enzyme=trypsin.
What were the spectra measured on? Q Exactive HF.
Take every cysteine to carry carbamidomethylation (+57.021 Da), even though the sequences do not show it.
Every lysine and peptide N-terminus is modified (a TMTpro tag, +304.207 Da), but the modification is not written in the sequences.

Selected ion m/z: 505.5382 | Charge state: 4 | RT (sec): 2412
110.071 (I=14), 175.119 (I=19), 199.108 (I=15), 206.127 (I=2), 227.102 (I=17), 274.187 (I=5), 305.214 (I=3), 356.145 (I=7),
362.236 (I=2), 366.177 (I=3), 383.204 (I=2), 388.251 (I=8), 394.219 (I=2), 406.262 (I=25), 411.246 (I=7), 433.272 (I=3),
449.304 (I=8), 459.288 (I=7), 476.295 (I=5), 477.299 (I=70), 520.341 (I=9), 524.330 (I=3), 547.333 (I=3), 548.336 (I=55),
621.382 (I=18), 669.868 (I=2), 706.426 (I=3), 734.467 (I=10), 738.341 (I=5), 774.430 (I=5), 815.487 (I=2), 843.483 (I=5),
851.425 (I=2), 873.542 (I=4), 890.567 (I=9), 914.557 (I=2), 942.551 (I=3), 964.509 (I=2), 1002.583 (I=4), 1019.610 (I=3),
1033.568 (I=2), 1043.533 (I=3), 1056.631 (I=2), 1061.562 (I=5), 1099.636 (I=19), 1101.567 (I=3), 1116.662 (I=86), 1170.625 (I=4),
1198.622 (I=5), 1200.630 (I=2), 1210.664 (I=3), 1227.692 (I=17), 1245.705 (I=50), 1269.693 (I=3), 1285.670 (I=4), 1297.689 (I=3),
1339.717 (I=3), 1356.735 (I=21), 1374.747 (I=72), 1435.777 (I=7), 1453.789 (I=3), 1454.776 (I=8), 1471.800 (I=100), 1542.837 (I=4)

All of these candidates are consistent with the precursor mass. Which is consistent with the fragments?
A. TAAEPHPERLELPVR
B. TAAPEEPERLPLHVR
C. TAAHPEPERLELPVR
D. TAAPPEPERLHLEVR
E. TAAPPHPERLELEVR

Candidate B, TAAPEEPERLPLHVR. Matched b and y ions by option: 9 for A, 19 for B, 7 for C, 8 for D and 9 for E.

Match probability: 0.99
Interpreted peaks: 110.07 Imm-H, 175.12 y1, 199.11 int. PE-28, 206.13 y3(2+), 227.10 int. PE, 274.19 y2, 305.21 whole tag, 356.15 int. PEE, 383.20 int. PER, 394.22 y3-17, 406.26 b1, 411.25 y3, 449.30 a2, 459.29 b2-18, 477.30 b2, 520.34 a3, 524.33 y4, 548.34 b3, 621.38 y5, 706.43 int. PERLPL, 734.47 y6, 738.34 int. PEEPER, 774.43 b5, 873.54 y7-17, 890.57 y7, 1002.58 y8-17, 1019.61 y8, 1099.64 y9-17, 1116.66 y9, 1227.69 y10-18, 1245.71 y10, 1285.67 b9, 1356.74 y11-18, 1374.75 y11, 1453.79 y12-18, 1454.78 y12-17, 1471.80 y12, 1542.84 y13